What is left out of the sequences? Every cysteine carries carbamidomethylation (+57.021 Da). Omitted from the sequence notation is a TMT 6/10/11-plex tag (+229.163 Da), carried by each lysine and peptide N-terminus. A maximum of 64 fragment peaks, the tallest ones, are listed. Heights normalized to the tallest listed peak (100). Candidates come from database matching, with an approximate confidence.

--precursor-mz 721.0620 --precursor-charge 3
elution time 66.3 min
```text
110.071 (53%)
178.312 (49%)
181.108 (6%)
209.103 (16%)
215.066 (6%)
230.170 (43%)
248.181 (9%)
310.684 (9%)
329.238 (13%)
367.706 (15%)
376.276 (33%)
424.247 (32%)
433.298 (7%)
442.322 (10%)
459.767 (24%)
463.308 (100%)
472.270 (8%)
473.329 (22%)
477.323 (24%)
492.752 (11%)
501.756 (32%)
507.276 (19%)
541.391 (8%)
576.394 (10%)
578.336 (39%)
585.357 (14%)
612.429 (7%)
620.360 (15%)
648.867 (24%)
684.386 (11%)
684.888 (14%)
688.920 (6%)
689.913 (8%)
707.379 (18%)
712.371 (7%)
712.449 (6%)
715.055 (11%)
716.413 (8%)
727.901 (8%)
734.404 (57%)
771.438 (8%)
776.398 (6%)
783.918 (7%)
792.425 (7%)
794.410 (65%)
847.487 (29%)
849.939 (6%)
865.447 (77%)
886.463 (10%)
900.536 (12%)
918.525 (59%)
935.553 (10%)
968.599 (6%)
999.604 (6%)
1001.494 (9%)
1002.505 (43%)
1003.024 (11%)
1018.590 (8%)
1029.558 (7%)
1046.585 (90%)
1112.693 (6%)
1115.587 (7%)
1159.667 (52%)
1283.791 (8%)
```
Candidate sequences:
1. NYINLAQIHASEN[+0.9840]SK | secure
Modifications: deamidation on N13 | Mass error: +2.8 ppm | Intensity explained: 71% | Bonds covered: 13 of 14 | Protein's organism: Arabidopsis thaliana | Precursor neutral mass: 2160.164 Da
Fragment matches: [(463.308, "y2"), (1046.585, "b7"), (865.447, "y6"), (794.410, "y5"), (918.525, "b6"), (734.404, "b4"), (110.071, "imm(H)"), (1159.667, "b8"), (1002.505, "y7"), (230.170, "cleaved tag"), (578.336, "y3"), (376.276, "y1"), (501.756, "y7²⁺"), (847.487, "b5"), (648.867, "b9²⁺"), (507.276, "b2"), (707.379, "y4"), (209.103, "internal HA"), (620.360, "b3"), (684.888, "b10²⁺ M+1"), (684.386, "b10²⁺"), (492.752, "y7-H2O²⁺"), (715.055, "precursor-H2O³⁺"), (1018.590, "a7"), (727.901, "b11²⁺"), (1115.587, "y8"), (1029.558, "b7-NH3"), (792.425, "b12²⁺"), (849.939, "b13²⁺"), (776.398, "y5-H2O"), (181.108, "internal HA-CO")]

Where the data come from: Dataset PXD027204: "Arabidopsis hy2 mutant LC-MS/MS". Taxon: Arabidopsis thaliana. Digested with trypsin. Instrument used: Orbitrap Fusion Lumos. Fragmentation used: HCD.